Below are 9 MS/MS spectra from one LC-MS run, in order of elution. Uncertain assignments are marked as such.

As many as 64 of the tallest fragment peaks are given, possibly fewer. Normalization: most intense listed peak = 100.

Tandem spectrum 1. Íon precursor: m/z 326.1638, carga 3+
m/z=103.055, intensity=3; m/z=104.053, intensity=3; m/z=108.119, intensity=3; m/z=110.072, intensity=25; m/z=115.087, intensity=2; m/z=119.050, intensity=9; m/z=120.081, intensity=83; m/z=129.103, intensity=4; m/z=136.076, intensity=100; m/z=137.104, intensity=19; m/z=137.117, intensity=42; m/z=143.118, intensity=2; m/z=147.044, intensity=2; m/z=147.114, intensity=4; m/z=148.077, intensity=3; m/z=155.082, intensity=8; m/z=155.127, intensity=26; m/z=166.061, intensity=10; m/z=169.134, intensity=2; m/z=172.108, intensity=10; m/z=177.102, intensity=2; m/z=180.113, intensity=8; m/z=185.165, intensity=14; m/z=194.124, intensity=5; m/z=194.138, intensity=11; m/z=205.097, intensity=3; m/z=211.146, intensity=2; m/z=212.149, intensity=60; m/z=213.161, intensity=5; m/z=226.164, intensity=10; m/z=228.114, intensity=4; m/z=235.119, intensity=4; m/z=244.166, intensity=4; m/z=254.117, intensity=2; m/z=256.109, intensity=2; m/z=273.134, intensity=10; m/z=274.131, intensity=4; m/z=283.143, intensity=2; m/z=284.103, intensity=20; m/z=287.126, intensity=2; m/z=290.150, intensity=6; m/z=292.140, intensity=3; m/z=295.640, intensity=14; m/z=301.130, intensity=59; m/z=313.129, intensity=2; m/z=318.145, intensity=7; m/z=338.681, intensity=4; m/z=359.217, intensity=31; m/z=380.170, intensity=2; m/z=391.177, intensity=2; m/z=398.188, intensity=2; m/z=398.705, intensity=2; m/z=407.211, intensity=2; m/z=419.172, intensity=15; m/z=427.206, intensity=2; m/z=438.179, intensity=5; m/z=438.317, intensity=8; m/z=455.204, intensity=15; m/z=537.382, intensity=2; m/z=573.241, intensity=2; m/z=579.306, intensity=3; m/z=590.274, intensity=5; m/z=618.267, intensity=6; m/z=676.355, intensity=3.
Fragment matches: {"H immonium": 110.072, "F immonium": 120.081, "Y immonium": 136.076, "y1-H2O": 137.117, "int. PG": 155.082, "y1": 155.127, "int. FG-CO": 177.102, "y3++": 180.113, "y2-H2O": 194.138, "int. FG": 205.097, "y2": 212.149, "int. HP": 235.119, "a2": 273.134, "int. HPG": 292.140, "b2": 301.130, "int. PGY": 318.145, "y6++": 338.681, "y3": 359.217, "b3-H2O": 380.170, "y7++": 407.211, "a4": 427.206, "b4": 455.204, "y5": 579.306, "a5": 590.274, "b5": 618.267, "y6": 676.355}
Peptide call: YHPGYFGK[Label:13C(6)15N(2)], secure
Theoretical neutral mass: 975.4694 Da
Mass error: +0.2 ppm
Bond coverage: 7 of 7
Protein's organism: Homo sapiens
Residues the ladder does not order: none

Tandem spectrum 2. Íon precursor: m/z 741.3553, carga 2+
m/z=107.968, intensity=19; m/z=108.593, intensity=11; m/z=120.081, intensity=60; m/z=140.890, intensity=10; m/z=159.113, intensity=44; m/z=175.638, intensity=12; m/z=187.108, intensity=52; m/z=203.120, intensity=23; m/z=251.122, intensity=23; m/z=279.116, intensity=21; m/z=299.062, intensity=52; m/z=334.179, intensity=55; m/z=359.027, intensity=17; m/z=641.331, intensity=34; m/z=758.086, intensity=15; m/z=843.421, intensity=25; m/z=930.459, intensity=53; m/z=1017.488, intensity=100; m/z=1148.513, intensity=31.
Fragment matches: {"F immonium": 120.081, "a2": 159.113, "b2": 187.108, "int. FM-CO": 251.122, "int. FM": 279.116, "b3": 334.179, "y7": 641.331, "y9": 843.421, "y10": 930.459, "y11": 1017.488}
Peptide call: SVFMSSTTSASGTGR[Label:13C(6)], probable
Theoretical neutral mass: 1480.6923 Da
Mass error: +2.5 ppm
Bond coverage: 6 of 14
Protein's organism: Homo sapiens
Residues the ladder does not order: S1-V2, S9-R15

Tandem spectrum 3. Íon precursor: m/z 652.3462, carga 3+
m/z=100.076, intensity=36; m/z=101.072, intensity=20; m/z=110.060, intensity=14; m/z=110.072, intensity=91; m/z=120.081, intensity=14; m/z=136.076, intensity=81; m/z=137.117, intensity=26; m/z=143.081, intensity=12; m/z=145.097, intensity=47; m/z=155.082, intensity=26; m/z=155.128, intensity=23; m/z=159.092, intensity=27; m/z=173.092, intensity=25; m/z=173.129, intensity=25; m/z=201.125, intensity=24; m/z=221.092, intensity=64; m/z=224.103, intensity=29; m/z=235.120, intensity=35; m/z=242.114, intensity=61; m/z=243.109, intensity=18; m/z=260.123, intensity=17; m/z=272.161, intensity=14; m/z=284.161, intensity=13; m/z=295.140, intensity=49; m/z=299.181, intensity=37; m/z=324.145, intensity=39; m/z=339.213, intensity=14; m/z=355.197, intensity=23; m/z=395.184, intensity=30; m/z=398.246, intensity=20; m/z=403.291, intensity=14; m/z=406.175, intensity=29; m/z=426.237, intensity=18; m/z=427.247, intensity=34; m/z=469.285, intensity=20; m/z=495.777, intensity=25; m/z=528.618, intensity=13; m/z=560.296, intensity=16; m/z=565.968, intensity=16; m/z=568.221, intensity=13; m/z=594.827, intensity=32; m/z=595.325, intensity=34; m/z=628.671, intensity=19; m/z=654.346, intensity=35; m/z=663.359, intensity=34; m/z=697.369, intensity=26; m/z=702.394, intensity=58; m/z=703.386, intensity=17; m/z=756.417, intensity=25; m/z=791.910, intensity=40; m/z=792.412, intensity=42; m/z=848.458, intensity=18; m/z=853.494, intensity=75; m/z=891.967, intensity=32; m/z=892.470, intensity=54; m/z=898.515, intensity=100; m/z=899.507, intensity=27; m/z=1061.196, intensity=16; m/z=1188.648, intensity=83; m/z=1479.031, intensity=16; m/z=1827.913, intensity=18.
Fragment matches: {"H immonium": 110.072, "y1-H2O": 137.117, "a2": 145.097, "b2-H2O": 155.082, "y1": 155.128, "W immonium": 159.092, "b2": 173.092, "int. SL-CO": 173.129, "int. SL": 201.125, "int. HP": 235.120, "b3-H2O": 242.114, "b3": 260.123, "int. SLA": 272.161, "y3": 299.181, "int. WH": 324.145, "b4-H2O": 355.197, "int. AWH": 395.184, "y4": 398.246, "b5-H2O": 426.237, "y9++": 427.247, "y5": 469.285, "y10++": 495.777, "y12++": 594.827, "y12++ isotope": 595.325, "y18+++": 628.671, "y13-H2O++": 654.346, "y13++": 663.359, "y15++": 791.910, "y15++ isotope": 792.412, "y16++": 848.458, "y9": 853.494, "y17++": 891.967, "y17++ isotope": 892.470, "y12": 1188.648}
Peptide call: ATSLAWHPTHPSTVAVGSK[Label:13C(6)15N(2)], secure
Theoretical neutral mass: 1954.0152 Da
Mass error: +0.8 ppm
Bond coverage: 12 of 18
Protein's organism: Homo sapiens
Residues the ladder does not order: A5-W6, P8-T9, P11-V14, G17-S18

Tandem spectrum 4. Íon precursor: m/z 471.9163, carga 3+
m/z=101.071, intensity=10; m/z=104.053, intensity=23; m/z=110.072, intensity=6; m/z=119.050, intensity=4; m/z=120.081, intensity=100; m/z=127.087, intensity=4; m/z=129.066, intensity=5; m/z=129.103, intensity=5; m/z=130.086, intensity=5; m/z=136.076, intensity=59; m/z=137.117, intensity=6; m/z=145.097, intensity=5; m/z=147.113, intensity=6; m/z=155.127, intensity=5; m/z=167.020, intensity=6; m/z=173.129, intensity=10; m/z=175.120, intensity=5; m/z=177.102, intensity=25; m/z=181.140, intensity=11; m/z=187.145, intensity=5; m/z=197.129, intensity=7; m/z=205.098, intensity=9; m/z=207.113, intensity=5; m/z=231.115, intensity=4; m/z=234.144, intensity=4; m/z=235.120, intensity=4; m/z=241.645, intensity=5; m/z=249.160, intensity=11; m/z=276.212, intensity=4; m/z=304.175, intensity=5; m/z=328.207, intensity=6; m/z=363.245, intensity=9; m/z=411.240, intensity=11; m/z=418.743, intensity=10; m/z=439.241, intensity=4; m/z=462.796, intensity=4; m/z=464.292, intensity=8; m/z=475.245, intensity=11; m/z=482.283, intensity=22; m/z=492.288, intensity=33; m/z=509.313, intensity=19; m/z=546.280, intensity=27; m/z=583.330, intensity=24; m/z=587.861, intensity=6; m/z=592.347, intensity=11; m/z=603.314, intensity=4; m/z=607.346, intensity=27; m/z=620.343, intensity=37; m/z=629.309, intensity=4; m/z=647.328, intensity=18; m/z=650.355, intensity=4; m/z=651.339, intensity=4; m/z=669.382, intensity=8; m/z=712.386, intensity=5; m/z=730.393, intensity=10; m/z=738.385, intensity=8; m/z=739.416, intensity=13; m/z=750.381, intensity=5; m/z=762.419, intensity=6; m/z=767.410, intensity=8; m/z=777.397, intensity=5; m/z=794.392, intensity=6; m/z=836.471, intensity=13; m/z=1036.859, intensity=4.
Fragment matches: {"Q immonium": 101.071, "M immonium": 104.053, "F immonium": 120.081, "y1": 181.140, "b2": 276.212, "y2": 328.207, "b3": 363.245, "a4": 464.292, "y3": 475.245, "y4-CH4SO": 482.283, "b4": 492.288, "y4": 546.280, "y5-CH4SO": 583.330, "a5": 592.347, "b5-NH3": 603.314, "b5": 620.343, "y5-H2O": 629.309, "y5": 647.328, "y6-CH4SO": 730.393, "a6": 739.416, "b6-NH3": 750.381, "b6": 767.410, "y6": 794.392}
Peptide call: R[Label:13C(6)]ISEQFTAM[Oxidation]FR[Label:13C(6)], secure
Theoretical neutral mass: 1412.7273 Da
Mass error: -0.2 ppm
Bond coverage: 9 of 10
Residues the ladder does not order: R1-I2

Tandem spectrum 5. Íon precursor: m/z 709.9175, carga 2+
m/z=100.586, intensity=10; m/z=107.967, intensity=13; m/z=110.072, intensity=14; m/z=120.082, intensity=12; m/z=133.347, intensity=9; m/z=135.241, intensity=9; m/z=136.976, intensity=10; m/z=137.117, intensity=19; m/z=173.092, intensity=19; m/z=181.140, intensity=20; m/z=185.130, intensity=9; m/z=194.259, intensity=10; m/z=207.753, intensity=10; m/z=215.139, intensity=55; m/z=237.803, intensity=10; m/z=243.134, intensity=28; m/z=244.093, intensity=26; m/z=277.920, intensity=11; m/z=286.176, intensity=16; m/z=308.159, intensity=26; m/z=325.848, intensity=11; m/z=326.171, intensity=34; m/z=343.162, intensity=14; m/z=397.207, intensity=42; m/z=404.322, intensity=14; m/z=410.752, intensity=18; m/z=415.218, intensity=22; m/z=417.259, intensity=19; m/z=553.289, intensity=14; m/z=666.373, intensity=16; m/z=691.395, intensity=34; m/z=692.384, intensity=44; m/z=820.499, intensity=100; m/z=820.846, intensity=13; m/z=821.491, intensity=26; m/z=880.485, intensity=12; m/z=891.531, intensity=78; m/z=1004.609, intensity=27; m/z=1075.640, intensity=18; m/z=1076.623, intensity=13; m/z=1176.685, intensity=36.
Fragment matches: {"y1-H2O": 137.117, "int. TA": 173.092, "int. AL": 185.130, "a2": 215.139, "b2": 243.134, "int. ITA": 286.176, "b3-H2O": 326.171, "b4-H2O": 397.207, "y3": 404.322, "y7++": 410.752, "b4": 415.218, "int. PSTMK[Label:13C(6)15N(2)]": 553.289, "int. PSTMK[Label:13C(6)15N(2)]I": 666.373, "y7": 820.499, "y8": 891.531, "y9": 1004.609, "y10": 1075.640, "y11": 1176.685}
Peptide call: EITALAPSTMK[Label:13C(6)15N(2)]IK[Label:13C(6)15N(2)], secure
Theoretical neutral mass: 1417.8185 Da
Mass error: +1.3 ppm
Bond coverage: 6 of 12
Residues the ladder does not order: E1-I2, P7-M10, K11-K13

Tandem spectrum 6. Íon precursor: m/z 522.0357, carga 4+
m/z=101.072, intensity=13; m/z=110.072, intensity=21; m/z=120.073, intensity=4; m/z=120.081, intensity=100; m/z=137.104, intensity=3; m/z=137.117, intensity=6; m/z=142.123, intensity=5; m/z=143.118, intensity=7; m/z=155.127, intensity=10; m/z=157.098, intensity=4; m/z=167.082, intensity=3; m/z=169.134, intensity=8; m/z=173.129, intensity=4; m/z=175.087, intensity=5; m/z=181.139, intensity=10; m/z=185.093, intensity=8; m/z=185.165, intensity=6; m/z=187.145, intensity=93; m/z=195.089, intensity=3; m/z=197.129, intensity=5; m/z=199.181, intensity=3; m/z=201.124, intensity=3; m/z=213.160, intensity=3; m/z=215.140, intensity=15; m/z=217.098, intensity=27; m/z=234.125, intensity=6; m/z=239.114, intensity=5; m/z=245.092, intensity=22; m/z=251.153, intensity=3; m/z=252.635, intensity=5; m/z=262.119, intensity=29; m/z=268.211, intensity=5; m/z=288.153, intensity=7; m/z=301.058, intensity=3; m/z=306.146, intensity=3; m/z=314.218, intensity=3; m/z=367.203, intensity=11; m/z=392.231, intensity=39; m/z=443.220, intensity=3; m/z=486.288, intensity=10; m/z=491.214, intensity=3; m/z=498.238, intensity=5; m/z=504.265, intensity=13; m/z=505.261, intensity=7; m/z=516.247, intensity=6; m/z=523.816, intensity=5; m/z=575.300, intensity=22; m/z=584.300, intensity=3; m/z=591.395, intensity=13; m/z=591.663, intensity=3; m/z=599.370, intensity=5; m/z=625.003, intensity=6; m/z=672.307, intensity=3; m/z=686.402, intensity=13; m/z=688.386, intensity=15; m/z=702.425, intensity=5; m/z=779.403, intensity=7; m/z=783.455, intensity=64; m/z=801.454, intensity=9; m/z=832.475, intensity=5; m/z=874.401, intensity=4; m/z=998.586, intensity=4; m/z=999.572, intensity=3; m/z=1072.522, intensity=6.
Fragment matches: {"Q immonium": 101.072, "H immonium": 110.072, "F immonium": 120.081, "y1": 181.139, "int. VL-CO": 185.165, "a2": 187.145, "int. HG": 195.089, "b2-H2O": 197.129, "int. VL": 213.160, "b2": 215.140, "int. TH": 239.114, "y4++": 252.635, "y5++": 288.153, "int. TGF": 306.146, "y3": 367.203, "y7-H2O++": 392.231, "y4": 504.265, "y5": 575.300, "b11-H2O++": 584.300, "y6": 688.386, "y7-H2O": 783.455}
Peptide call: TITGFQTHTTPVLLAHGER[Label:13C(6)], probable
Theoretical neutral mass: 2084.1110 Da
Mass error: +1.3 ppm
Bond coverage: 6 of 18
Protein's organism: Homo sapiens
Residues the ladder does not order: T1-I2, T3-L13, G17-E18

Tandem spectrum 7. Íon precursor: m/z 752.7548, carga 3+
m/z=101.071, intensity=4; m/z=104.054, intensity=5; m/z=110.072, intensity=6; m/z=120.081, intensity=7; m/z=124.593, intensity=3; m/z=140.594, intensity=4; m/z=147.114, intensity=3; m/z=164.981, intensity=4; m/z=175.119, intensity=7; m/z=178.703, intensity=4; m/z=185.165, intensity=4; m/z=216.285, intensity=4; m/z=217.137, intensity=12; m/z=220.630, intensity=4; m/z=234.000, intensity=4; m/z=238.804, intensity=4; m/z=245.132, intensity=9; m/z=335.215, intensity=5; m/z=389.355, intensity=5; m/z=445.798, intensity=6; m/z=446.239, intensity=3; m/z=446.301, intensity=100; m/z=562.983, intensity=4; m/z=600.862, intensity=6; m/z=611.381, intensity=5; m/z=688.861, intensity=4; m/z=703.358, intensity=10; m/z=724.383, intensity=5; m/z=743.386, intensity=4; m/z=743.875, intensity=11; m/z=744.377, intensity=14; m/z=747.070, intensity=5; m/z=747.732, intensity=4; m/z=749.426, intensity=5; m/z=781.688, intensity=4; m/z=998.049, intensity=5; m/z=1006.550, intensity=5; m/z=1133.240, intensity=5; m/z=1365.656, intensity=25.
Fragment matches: {"M immonium": 104.054, "a2": 217.137, "b2": 245.132, "y3": 335.215, "y8++": 446.301, "precursor-NH3+++": 747.070, "y18-NH3++": 998.049, "y18++": 1006.550, "b12": 1365.656}
Peptide call: MIMATNR[Label:13C(6)]PDTLDPALLR[Label:13C(6)]PGR[Label:13C(6)], uncertain

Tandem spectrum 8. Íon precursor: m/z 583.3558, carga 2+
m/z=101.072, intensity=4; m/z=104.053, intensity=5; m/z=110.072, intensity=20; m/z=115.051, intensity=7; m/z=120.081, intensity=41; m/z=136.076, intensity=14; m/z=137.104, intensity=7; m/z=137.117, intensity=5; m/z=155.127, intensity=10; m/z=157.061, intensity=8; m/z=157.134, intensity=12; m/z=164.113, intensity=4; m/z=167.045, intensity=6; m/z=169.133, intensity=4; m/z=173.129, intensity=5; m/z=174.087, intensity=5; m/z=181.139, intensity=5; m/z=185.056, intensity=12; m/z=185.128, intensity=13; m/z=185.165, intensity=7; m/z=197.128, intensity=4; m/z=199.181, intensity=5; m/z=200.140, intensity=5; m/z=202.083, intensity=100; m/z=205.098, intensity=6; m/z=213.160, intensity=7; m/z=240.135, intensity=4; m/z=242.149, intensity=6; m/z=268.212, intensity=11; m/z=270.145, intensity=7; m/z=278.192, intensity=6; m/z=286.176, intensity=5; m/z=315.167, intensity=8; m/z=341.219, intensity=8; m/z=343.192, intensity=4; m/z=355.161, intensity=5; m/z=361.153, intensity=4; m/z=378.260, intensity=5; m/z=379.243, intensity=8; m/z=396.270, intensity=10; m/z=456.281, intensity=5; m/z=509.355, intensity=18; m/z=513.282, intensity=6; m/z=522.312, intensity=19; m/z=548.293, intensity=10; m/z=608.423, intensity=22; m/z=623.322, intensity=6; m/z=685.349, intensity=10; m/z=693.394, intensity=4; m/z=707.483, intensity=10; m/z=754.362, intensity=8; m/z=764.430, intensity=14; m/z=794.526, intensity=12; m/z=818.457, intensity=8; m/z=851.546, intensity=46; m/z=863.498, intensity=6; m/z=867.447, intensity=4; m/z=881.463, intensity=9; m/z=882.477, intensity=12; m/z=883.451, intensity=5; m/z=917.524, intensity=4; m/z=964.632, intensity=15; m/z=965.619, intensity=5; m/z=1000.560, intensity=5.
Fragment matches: {"Q immonium": 101.072, "y1-H2O": 137.117, "y1": 155.127, "a2": 174.087, "b2-NH3": 185.056, "int. VL-CO": 185.165, "b2": 202.083, "int. VL": 213.160, "int. LQ": 242.149, "y2": 268.212, "int. SVV": 286.176, "b3": 315.167, "int. VLQ": 341.219, "b4-NH3": 355.161, "y3-H2O": 378.260, "y3-NH3": 379.243, "y3": 396.270, "y4": 509.355, "y5": 608.423, "y7": 794.526, "y8": 851.546, "y9": 964.632}
Peptide call: SNLGSVVLQLK[Label:13C(6)15N(2)], secure
Theoretical neutral mass: 1164.6958 Da
Mass error: +1.1 ppm
Bond coverage: 8 of 10
Protein's organism: Homo sapiens
Residues the ladder does not order: S1-N2, S5-V6

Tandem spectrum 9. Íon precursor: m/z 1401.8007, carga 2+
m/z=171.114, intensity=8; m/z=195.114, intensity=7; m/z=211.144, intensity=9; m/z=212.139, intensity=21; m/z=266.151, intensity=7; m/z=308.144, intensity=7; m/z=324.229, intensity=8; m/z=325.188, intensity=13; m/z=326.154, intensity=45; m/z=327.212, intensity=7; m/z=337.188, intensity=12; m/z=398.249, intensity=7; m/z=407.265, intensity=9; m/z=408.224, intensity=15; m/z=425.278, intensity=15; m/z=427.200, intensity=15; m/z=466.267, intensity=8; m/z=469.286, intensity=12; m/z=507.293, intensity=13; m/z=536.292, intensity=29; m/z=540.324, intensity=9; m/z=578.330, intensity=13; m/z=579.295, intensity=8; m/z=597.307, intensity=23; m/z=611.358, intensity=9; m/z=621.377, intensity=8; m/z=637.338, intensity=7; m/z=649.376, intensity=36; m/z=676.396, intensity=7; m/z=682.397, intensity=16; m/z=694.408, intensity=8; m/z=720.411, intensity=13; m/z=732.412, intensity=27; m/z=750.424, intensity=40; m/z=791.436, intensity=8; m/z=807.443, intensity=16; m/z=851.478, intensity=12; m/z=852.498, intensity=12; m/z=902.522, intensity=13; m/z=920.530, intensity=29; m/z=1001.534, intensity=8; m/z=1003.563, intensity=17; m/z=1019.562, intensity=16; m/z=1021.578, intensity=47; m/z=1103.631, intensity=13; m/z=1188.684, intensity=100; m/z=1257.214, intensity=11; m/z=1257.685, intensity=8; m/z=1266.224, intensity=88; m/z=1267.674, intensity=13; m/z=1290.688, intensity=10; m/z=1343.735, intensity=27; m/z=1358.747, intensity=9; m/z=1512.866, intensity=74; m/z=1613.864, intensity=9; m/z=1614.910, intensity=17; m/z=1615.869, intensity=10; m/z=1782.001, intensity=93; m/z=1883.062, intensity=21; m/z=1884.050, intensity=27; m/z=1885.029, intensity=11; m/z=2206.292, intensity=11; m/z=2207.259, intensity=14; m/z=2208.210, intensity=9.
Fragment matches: {"b2": 171.114, "int. PP": 195.114, "int. PL": 211.144, "int. PPA": 266.151, "int. PLL": 324.229, "int. PGGL": 325.188, "int. PPM": 326.154, "y3": 327.212, "int. PPAA": 337.188, "y4": 398.249, "int. PPAAA": 408.224, "int. PLLT": 425.278, "int. TPPM": 427.200, "b5": 466.267, "y5": 469.286, "int. PPAAAV": 507.293, "int. PPMPL": 536.292, "y6": 540.324, "b6-H2O": 579.295, "b6": 597.307, "y7": 611.358, "int. PPMPLL": 649.376, "y8": 682.397, "b8": 807.443, "y10": 852.498, "b9-H2O": 902.522, "b9": 920.530, "b10-H2O": 1003.563, "b10": 1021.578, "y25++": 1103.631, "y14": 1188.684, "y28-H2O++": 1257.214, "y28-NH3++": 1257.685, "y28++": 1266.224, "y18": 1512.866, "b17": 1614.910, "y21": 1782.001, "y22": 1883.062, "y22 isotope": 1884.050, "y25": 2206.292}
Peptide call: AVTPPMPLLTPATPGGLPPAAAVAAAAATAK[Label:13C(6)15N(2)], probable
Theoretical neutral mass: 2801.5605 Da
Mass error: +9.4 ppm
Bond coverage: 16 of 30
Protein's organism: Homo sapiens
Residues the ladder does not order: A1-V2, P7-L8, P11-T13, P14-L17, P18-A21, A22-V23, T29-K31

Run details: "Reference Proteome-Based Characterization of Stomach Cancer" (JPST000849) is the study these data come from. The analysed material came from Homo sapiens. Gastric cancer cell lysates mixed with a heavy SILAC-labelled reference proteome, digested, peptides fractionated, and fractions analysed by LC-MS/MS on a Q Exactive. Sample details: strain: SNU-1; material: cells; health: stomach cancer; fraction: fraction 7. Cleaved with trypsin. The peptide ions were fragmented by HCD; the mass spectrometer was Q Exactive.